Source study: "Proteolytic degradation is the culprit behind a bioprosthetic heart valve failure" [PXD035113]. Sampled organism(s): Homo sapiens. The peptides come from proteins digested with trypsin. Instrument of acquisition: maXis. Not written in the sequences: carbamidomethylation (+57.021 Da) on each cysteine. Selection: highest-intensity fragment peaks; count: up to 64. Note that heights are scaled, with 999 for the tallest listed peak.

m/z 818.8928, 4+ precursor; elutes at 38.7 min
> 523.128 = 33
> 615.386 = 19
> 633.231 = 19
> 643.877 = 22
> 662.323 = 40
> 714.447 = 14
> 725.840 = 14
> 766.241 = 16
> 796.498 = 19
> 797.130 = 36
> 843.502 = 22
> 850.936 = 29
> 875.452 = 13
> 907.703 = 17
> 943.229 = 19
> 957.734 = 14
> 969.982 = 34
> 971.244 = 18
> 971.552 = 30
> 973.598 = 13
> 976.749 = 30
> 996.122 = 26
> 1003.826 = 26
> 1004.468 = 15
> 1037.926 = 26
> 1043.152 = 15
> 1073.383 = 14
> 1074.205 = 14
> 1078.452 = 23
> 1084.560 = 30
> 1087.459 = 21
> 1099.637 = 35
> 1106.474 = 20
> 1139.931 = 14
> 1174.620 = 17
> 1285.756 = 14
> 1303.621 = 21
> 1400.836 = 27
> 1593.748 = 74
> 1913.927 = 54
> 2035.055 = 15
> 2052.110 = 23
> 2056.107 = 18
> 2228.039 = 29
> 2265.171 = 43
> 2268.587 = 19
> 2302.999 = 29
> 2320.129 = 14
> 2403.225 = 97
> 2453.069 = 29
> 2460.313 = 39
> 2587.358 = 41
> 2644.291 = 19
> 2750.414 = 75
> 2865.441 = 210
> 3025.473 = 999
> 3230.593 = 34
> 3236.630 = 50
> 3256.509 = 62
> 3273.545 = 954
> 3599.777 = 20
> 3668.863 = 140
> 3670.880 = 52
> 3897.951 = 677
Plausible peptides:
1) SCCDYALHVDITHWNDSVKQEVQNLIK [0.99]
Mods: only the fixed ones
Elemental formula: C141H218N40O46S2
Precursor mass error: +0.9 ppm
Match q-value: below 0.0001
Measured neutral mass: 3271.542 Da
Stretches of unproven order: A6-L7, H8-D10, I11-H13, W14-D16, Q23-K27
Fragment ions: 523.13 is b(4), 615.39 is y(5), 714.45 is y(6), 797.13 is y(26)^4+, 843.50 is y(7), 850.94 is y(14)^2+, 971.55 is y(8), 1037.93 is b(17)^2+, 1078.45 is b(18)-H2O^2+, 1087.46 is b(18)^2+, 1099.64 is y(9), 1285.76 is y(11), 2035.06 is y(17)-NH3, 2052.11 is y(17), 2403.23 is y(20), 2587.36 is y(22), 2750.41 is y(23), 2865.44 is y(24), 3025.47 is y(25)